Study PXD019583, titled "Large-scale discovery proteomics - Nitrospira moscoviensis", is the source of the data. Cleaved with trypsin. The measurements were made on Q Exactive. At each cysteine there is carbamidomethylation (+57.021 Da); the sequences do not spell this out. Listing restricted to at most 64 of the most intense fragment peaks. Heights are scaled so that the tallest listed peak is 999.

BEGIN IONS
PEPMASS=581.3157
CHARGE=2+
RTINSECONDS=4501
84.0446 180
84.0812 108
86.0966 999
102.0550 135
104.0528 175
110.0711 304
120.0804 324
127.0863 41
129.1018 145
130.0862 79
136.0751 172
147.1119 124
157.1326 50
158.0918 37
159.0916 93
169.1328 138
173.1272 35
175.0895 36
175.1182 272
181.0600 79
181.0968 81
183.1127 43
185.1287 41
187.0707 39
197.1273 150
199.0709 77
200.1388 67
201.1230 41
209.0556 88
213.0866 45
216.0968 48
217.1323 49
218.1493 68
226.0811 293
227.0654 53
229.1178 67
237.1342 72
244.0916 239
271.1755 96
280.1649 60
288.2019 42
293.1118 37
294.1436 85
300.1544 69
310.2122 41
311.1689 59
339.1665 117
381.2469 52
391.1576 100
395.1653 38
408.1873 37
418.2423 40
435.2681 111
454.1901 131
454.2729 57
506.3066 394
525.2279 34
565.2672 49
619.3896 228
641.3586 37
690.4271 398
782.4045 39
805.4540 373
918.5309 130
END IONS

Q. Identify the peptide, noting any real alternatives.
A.
#1 ENLDAIAFLR, probability 99%

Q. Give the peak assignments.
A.
175.1182 y1
288.2019 y2
435.2681 y3
506.3066 y4
619.3896 y5
690.4271 y6
805.4540 y7
918.5309 y8
244.0916 b2
158.0918 y1-17
271.1755 y2-17
418.2423 y3-17
226.0811 b2-18
227.0654 b2-17
339.1665 b3-18
454.1901 b4-18
525.2279 b5-18
102.0550 a1
216.0968 a2
157.1326 int(AI-28)
185.1287 int(AI)
187.0707 int(DA)
201.1230 int(LD-28)
229.1178 int(LD)
300.1544 int(LDA)
84.0446 Imm-E-18
86.0966 Imm-L/I
120.0804 Imm-F

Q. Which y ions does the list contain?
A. y1, y2, y3, y4, y5, y6, y7 and y8.